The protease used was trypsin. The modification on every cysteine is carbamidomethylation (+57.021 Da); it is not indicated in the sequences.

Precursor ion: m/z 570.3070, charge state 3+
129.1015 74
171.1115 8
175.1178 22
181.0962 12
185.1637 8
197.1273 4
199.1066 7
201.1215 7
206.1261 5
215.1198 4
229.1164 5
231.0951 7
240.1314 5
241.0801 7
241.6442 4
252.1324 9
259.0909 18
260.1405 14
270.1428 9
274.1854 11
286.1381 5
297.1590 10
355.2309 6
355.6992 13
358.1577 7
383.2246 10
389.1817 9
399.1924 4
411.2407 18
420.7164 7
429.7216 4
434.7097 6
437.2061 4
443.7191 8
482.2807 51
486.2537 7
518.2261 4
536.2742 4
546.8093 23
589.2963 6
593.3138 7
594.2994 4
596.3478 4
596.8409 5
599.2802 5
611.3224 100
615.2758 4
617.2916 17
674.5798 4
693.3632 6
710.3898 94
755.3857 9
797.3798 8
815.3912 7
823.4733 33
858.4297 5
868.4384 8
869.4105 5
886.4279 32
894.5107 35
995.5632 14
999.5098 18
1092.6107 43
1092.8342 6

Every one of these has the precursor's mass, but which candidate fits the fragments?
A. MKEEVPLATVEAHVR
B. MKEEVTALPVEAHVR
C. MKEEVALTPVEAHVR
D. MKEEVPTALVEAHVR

Which one? D, MKEEVPTALVEAHVR.

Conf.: 0.98
Annotation: {"175.1178": "y1", "274.1854": "y2", "411.2407": "y3", "206.1261": "y3 2+", "482.2807": "y4", "241.6442": "y4 2+", "611.3224": "y5", "710.3898": "y6", "355.6992": "y6 2+", "823.4733": "y7", "894.5107": "y8", "995.5632": "y9", "1092.6107": "y10", "546.8093": "y10 2+", "596.3478": "y11 2+", "260.1405": "b2", "389.1817": "b3", "518.2261": "b4", "617.2916": "b5", "815.3912": "b7", "886.4279": "b8", "443.7191": "b8 2+", "999.5098": "b9", "593.3138": "y5-H2O", "594.2994": "y5-NH3", "297.1590": "y5-H2O 2+", "693.3632": "y6-NH3", "599.2802": "b5-H2O", "797.3798": "b7-H2O", "399.1924": "b7-H2O 2+", "869.4105": "b8-NH3", "434.7097": "b8-H2O 2+", "589.2963": "a5", "858.4297": "a8", "171.1115": "PT-CO internal", "181.0962": "PT-H2O internal", "197.1273": "VP internal", "199.1066": "PT internal", "201.1215": "EV-CO internal", "229.1164": "EV internal", "231.0951": "EE-CO internal", "241.0801": "EE-H2O internal", "252.1324": "PTA-H2O internal", "259.0909": "EE internal", "270.1428": "PTA internal", "358.1577": "EEV internal", "383.2246": "PTAL internal", "486.2537": "KEEV internal"}